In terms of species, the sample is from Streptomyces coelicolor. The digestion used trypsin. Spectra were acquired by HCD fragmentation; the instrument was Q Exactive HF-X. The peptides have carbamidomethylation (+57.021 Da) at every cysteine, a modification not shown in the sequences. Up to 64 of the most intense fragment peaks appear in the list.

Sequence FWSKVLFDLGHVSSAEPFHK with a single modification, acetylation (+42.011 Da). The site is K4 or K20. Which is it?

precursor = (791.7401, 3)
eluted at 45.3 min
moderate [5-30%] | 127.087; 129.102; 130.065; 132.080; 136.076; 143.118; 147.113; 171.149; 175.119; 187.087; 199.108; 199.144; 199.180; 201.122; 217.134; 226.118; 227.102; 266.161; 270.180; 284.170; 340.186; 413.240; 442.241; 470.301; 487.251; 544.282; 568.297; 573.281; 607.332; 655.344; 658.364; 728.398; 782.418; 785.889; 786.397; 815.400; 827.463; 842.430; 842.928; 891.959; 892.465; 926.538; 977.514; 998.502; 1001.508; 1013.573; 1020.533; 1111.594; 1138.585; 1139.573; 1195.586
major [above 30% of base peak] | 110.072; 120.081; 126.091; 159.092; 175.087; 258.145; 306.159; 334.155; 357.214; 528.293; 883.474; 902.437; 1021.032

Answer: K4 (FWSK[+42.0106]VLFDLGHVSSAEPFHK). Looking at y2+ at 284.170, y4+ at 528.293 and y8+ at 902.437, the match is with K4, not with K20.

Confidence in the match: 99%
Explained peaks: 147.11 [y1+], 284.17 [y2+], 528.29 [y4+], 815.40 [y7+], 902.44 [y8+], 1001.51 [y9+], 1195.59 [y11+], 785.89 [y14++], 842.43 [y15++], 891.96 [y16++], 1020.53 [y18++], 334.16 [b2+], 129.10 [y1-H2O+], 266.16 [y2-H2O+], 573.28 [b4-H2O+], 306.16 [a2+], 357.21 [internal SK[+42.0106]V], 470.30 [internal SK[+42.0106]VL], 110.07 [imm. H], 120.08 [imm. F], 126.09 [imm. K(ac)-NH3], 143.12 [imm. K(ac)], 159.09 [imm. W], 786.40 [y14++ 13C], 842.93 [y15++ 13C], 892.47 [y16++ 13C], 1021.03 [y18++ 13C]